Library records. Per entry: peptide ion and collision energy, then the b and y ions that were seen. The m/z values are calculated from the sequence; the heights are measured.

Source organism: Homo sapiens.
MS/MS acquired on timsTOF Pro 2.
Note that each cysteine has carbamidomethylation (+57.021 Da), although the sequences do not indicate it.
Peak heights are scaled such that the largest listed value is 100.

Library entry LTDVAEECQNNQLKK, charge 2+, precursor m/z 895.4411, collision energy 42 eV
330.1660, 100 "b3";
388.2918, 17 "y3";
629.3141, 45 "b6";
630.3933, 71 "y5";
1290.6107, 26 "y10";
1361.6478, 12 "y11"

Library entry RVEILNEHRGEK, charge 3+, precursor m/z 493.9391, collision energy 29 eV
276.1554, 68 "y2";
385.2194, 49 "b3";
435.2148, 100 "y7²⁺";
489.2780, 28 "y4";
496.2696, 38 "b8²⁺";
498.3035, 64 "b4";
548.2989, 20 "y9²⁺";
602.8309, 51 "b10²⁺";
611.3875, 32 "b5";
626.3369, 51 "y5";
725.4304, 51 "b6";
755.3795, 18 "y6";
854.4730, 12 "b7"

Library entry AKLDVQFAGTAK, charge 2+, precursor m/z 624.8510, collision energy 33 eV
313.2234, 13 "b3";
376.2191, 28 "y4";
428.2504, 60 "b4";
447.2562, 29 "y5";
594.3246, 100 "y6";
655.3774, 62 "b6";
722.3832, 30 "y7";
821.4516, 25 "y8";
936.4785, 27 "y9";
1031.5520, 16 "b10";
1049.5626, 70 "y10"

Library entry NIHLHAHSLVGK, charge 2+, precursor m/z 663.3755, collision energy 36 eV
303.2027, 69 "y3";
365.1932, 87 "b3";
416.2867, 71 "y4";
478.2773, 76 "b4";
503.3188, 78 "y5";
615.3362, 35 "b5";
640.3777, 62 "y6";
686.3733, 38 "b6";
711.4148, 38 "y7";
848.4737, 15 "y8";
910.4642, 100 "b8";
961.5578, 63 "y9";
1023.5483, 32 "b9";
1098.6167, 38 "y10";
1122.6167, 63 "b10"

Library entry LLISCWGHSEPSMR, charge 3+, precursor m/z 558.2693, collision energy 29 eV
227.1754, 32 "b2";
340.2595, 32 "b3";
393.1915, 19 "y3";
422.1925, 41 "y7²⁺";
450.7032, 61 "y8²⁺";
490.2442, 65 "y4";
543.7429, 66 "y9²⁺";
619.2868, 47 "y5";
623.7582, 62 "y10²⁺";
667.2742, 77 "y11²⁺";
706.3188, 100 "y6";
723.8163, 42 "y12²⁺";
780.3583, 21 "y13²⁺";
843.3777, 51 "y7";
900.3992, 48 "y8";
1086.4785, 11 "y9"

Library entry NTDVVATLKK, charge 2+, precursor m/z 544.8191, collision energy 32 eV
275.2078, 38 "y2";
331.1248, 43 "b3";
388.2918, 37 "y3";
430.1932, 52 "b4";
489.3395, 73 "y4";
560.3766, 100 "y5";
659.4451, 47 "y6";
758.5134, 41 "y7";
873.5404, 78 "y8";
974.5881, 10 "y9"

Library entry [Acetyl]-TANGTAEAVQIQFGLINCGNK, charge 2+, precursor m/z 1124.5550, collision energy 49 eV
215.1026, 5 "b2";
261.1557, 6 "y2";
318.1772, 11 "y3";
329.1456, 29 "b3";
386.1670, 15 "b4";
478.2079, 32 "y4";
487.2147, 49 "b5";
558.2518, 23 "b6";
592.2508, 100 "y5";
687.2944, 61 "b7";
705.3348, 30 "y6";
758.3315, 92 "b8";
818.4189, 25 "y7";
857.4000, 33 "b9";
875.4404, 29 "y8";
985.4585, 5 "b10";
1022.5088, 30 "y9";
1098.5426, 5 "b11";
1150.5674, 36 "y10";
1263.6514, 27 "y11";
1373.6696, 41 "b13";
1391.7100, 44 "y12";
1490.7784, 19 "y13";
1561.8156, 5 "y14";
1690.8582, 18 "y15"

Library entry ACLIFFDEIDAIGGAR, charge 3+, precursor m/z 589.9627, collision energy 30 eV
303.1775, 12 "y3";
330.1772, 35 "y7²⁺";
345.1591, 39 "b3";
360.1990, 70 "y4";
458.2432, 51 "b4";
473.2831, 100 "y5";
544.3202, 37 "y6";
605.3116, 82 "b5";
659.3471, 28 "y7";
752.3800, 61 "b6";
1016.5007, 12 "y10"